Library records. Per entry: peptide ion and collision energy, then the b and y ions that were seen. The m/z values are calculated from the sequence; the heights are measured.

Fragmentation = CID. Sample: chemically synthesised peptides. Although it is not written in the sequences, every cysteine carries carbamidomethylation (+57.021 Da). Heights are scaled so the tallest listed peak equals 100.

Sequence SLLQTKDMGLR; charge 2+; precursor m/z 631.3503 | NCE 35
201.123 = 12 (b2+);
288.203 = 4 (y2+);
296.150 = 1 (y5++);
314.207 = 14 (b3+);
345.224 = 4 (y3+);
360.197 = 2 (y6++);
410.721 = 3 (y7++);
442.266 = 4 (b4+);
459.242 = 5 (b8++);
474.750 = 7 (y8++);
476.265 = 65 (y4+);
487.752 = 4 (b9++);
531.292 = 100 (y9++);
543.314 = 9 (b5+);
544.294 = 3 (b10++);
587.834 = 16 (y10++);
591.292 = 28 (y5+);
671.409 = 1 (b6+);
719.387 = 23 (y6+);
786.436 = 47 (b7+);
820.435 = 50 (y7+);
917.476 = 4 (b8+);
948.493 = 42 (y8+);
974.498 = 2 (b9+);
1061.577 = 16 (y9+);
1087.582 = 6 (b10+)

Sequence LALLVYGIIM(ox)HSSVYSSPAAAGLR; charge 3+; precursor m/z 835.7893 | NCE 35
244.153 = 1 (y5++);
288.203 = 1 (y2+);
298.213 = 3 (b3+);
328.198 = 3 (y7++);
345.224 = 5 (y3+);
371.714 = 2 (y8++);
411.297 = 5 (b4+);
415.230 = 2 (y9++);
416.262 = 7 (y4+);
487.299 = 10 (y5+);
496.762 = 5 (y10++);
510.365 = 5 (b5+);
546.296 = 7 (y11++);
558.336 = 7 (y6+);
589.812 = 2 (y12++);
620.860 = 14 (b11++);
633.328 = 4 (y13++);
655.389 = 100 (y7+);
664.376 = 20 (b12++);
673.428 = 14 (b6+);
701.857 = 13 (y14++);
707.892 = 13 (b13++);
730.450 = 6 (b7+);
742.421 = 45 (y8+);
775.375 = 6 (y15++);
829.453 = 29 (y9+);
831.917 = 1 (y16++);
843.534 = 4 (b8+);
882.474 = 32 (b16++);
925.990 = 8 (b17++);
956.618 = 12 (b9+);
974.516 = 9 (b18++);
992.516 = 55 (y10+);
998.501 = 24 (y19++);
1010.035 = 7 (b19++);
1048.036 = 12 (y20++);
1081.072 = 7 (b21++);
1091.584 = 12 (y11+);
1103.653 = 5 (b10+);
1104.578 = 9 (y21++);
1109.583 = 7 (b22++);
1161.120 = 4 (y22++);
1166.125 = 5 (b23++);
1178.616 = 4 (y12+);
1196.638 = 2 (y23++);
1240.712 = 4 (b11+);
1265.648 = 1 (y13+);
1327.744 = 2 (b12+);
1402.707 = 1 (y14+);
1414.776 = 5 (b13+);
1513.845 = 8 (b14+);
1549.743 = 1 (y15+);
1676.908 = 1 (b15+);
1763.940 = 1 (b16+);
1850.972 = 1 (b17+)

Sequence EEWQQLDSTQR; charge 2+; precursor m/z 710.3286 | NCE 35
259.092 = 3 (b2+);
303.178 = 7 (y2+);
360.188 = 1 (y6++);
404.225 = 16 (y3+);
424.217 = 1 (y7++);
445.172 = 5 (b3+);
488.246 = 7 (y8++);
491.257 = 54 (y4+);
573.230 = 10 (b4+);
581.286 = 62 (y9++);
606.284 = 100 (y5+);
645.807 = 1 (y10++);
701.289 = 32 (b5+);
719.368 = 61 (y6+);
814.373 = 18 (b6+);
847.427 = 67 (y7+);
929.400 = 16 (b7+);
975.485 = 23 (y8+);
1016.432 = 6 (b8+);
1117.480 = 3 (b9+);
1161.565 = 8 (y9+);
1245.538 = 4 (b10+)

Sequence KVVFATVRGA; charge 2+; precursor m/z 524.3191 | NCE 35
147.076 = 1 (y2+);
228.171 = 9 (b2+);
252.150 = 1 (y5++);
273.176 = 1 (b5++);
303.178 = 3 (y3+);
327.239 = 11 (b3+);
361.203 = 2 (y7++);
373.234 = 4 (b7++);
402.246 = 10 (y4+);
451.285 = 24 (b8++);
460.272 = 9 (y9++);
474.307 = 16 (b4+);
479.795 = 84 (b9++);
503.294 = 37 (y5+);
545.345 = 8 (b5+);
574.331 = 35 (y6+);
646.392 = 5 (b6+);
721.399 = 81 (y7+);
745.461 = 7 (b7+);
820.468 = 100 (y8+);
901.562 = 5 (b8+);
919.536 = 49 (y9+);
958.583 = 5 (b9+)

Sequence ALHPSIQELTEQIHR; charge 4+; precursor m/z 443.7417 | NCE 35
142.425 = 1 (y3+++);
156.593 = 1 (y2++);
175.119 = 1 (y1+);
185.112 = 1 (y4+++);
185.128 = 1 (b2+);
210.124 = 1 (b4++);
213.135 = 1 (y3++);
228.126 = 1 (y5+++);
253.640 = 1 (b5++);
261.808 = 1 (y6+++);
277.164 = 1 (y4++);
299.503 = 1 (y7+++);
310.182 = 2 (b6++);
312.178 = 1 (y2+);
322.187 = 2 (b3+);
341.685 = 1 (y5++);
374.211 = 9 (b7++);
385.204 = 5 (y9+++);
392.209 = 10 (y6++);
419.240 = 1 (b4+);
422.898 = 1 (y10+++);
425.262 = 2 (y3+);
438.732 = 2 (b8++);
448.751 = 1 (y7++);
451.909 = 1 (y11+++);
484.260 = 5 (y12+++);
495.274 = 2 (b9++);
506.272 = 1 (b5+);
513.272 = 12 (y8++);
529.946 = 1 (y13+++);
533.283 = 1 (b14+++);
545.798 = 1 (b10++);
553.320 = 100 (y4+);
567.641 = 1 (y14+++);
577.302 = 6 (y9++);
619.356 = 4 (b6+);
674.349 = 1 (b12++);
677.360 = 1 (y11++);
682.363 = 1 (y5+);
747.415 = 1 (b7+);
783.411 = 1 (y6+);
794.416 = 1 (y13++);
876.457 = 1 (b8+);
989.541 = 1 (b9+);
1219.632 = 1 (b11+)

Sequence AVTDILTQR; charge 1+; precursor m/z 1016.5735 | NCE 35
303.178 = 1 (y2+);
387.187 = 5 (b4+);
404.225 = 2 (y3+);
500.271 = 7 (b5+);
517.309 = 3 (y4+);
613.356 = 5 (b6+);
630.393 = 100 (y5+);
714.403 = 1 (b7+);
745.420 = 4 (y6+);
842.462 = 1 (b8+);
846.468 = 1 (y7+);
945.536 = 1 (y8+)

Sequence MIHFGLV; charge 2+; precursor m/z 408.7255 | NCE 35
118.086 = 5 (y1+);
231.170 = 3 (y2+);
245.132 = 2 (b2+);
265.133 = 1 (b4++);
288.192 = 1 (y3+);
343.205 = 2 (y6++);
350.186 = 14 (b6++);
382.191 = 10 (b3+);
435.260 = 6 (y4+);
529.259 = 4 (b4+);
572.319 = 12 (y5+);
586.281 = 7 (b5+);
685.403 = 17 (y6+);
699.365 = 100 (b6+)

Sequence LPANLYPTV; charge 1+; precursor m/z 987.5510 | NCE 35
282.181 = 1 (b3+);
316.187 = 5 (y3+);
396.224 = 17 (b4+);
479.250 = 10 (y4+);
509.308 = 13 (b5+);
592.334 = 1 (y5+);
672.372 = 100 (b6+);
706.377 = 1 (y6+);
769.424 = 3 (b7+);
777.414 = 1 (y7+);
870.472 = 9 (b8+);
874.467 = 3 (y8+)

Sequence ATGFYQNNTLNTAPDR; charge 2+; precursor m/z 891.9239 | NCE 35
290.146 = 1 (y2+);
377.182 = 4 (b4+);
387.199 = 100 (y3+);
444.233 = 1 (y8++);
458.236 = 46 (y4+);
501.254 = 1 (y9++);
540.245 = 8 (b5+);
558.276 = 1 (y10++);
559.283 = 33 (y5+);
622.305 = 1 (y11++);
668.304 = 8 (b6+);
673.326 = 71 (y6+);
703.837 = 13 (y12++);
777.371 = 5 (y13++);
782.347 = 6 (b7+);
786.410 = 26 (y7+);
805.882 = 10 (y14++);
856.405 = 4 (y15++);
887.458 = 2 (y8+);
896.390 = 1 (b8+);
997.437 = 6 (b9+);
1001.501 = 27 (y9+);
1110.521 = 15 (b10+);
1115.544 = 50 (y10+);
1224.564 = 17 (b11+);
1243.603 = 37 (y11+);
1325.612 = 21 (b12+);
1396.649 = 44 (b13+);
1406.666 = 24 (y12+);
1493.702 = 1 (b14+);
1553.734 = 1 (y13+);
1608.729 = 5 (b15+);
1610.756 = 1 (y14+)

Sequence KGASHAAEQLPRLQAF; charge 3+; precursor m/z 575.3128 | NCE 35
166.086 = 2 (y1+);
186.124 = 1 (b2+);
237.123 = 5 (y2+);
241.130 = 1 (b5++);
257.161 = 1 (b3+);
276.648 = 1 (b6++);
312.167 = 3 (b7++);
317.687 = 1 (y5++);
344.193 = 1 (b4+);
365.182 = 1 (y3+);
366.214 = 5 (y6++);
376.688 = 6 (b8++);
422.756 = 3 (y7++);
440.717 = 23 (b9++);
478.266 = 3 (y4+);
481.252 = 3 (b5+);
497.259 = 100 (b10++);
545.786 = 1 (b11++);
551.306 = 1 (y9++);
552.289 = 2 (b6+);
586.825 = 1 (y10++);
622.343 = 1 (y11++);
623.326 = 5 (b7+);
623.836 = 5 (b12++);
634.367 = 1 (y5+);
680.378 = 8 (b13++);
690.873 = 1 (y12++);
731.420 = 60 (y6+);
734.389 = 1 (y13++);
744.408 = 28 (b14++);
752.369 = 4 (b8+);
779.926 = 76 (b15++);
798.418 = 16 (y15++);
844.504 = 7 (y7+);
880.427 = 4 (b9+);
972.562 = 3 (y8+);
993.511 = 4 (b10+);
1090.564 = 1 (b11+);
1101.605 = 1 (y9+);
1172.642 = 1 (y10+);
1243.679 = 1 (y11+)

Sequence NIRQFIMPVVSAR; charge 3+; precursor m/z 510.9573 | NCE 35
167.098 = 1 (y3++);
175.119 = 1 (y1+);
216.632 = 1 (y4++);
228.134 = 1 (b2+);
246.156 = 2 (y2+);
266.166 = 1 (y5++);
314.692 = 100 (y6++);
330.185 = 1 (b5++);
333.188 = 5 (y3+);
380.213 = 31 (y7++);
384.235 = 1 (b3+);
386.727 = 24 (b6++);
432.257 = 16 (y4+);
452.247 = 95 (b7++);
500.773 = 10 (b8++);
512.294 = 1 (b4+);
531.325 = 6 (y5+);
550.308 = 14 (b9++);
574.318 = 1 (y10++);
599.842 = 7 (b10++);
628.378 = 80 (y6+);
643.358 = 5 (b11++);
652.369 = 14 (y11++);
659.362 = 6 (b5+);
708.911 = 3 (y12++);
759.418 = 16 (y7+);
772.446 = 22 (b6+);
872.502 = 1 (y8+);
903.487 = 29 (b7+);
1019.571 = 1 (y9+);
1099.608 = 1 (b9+)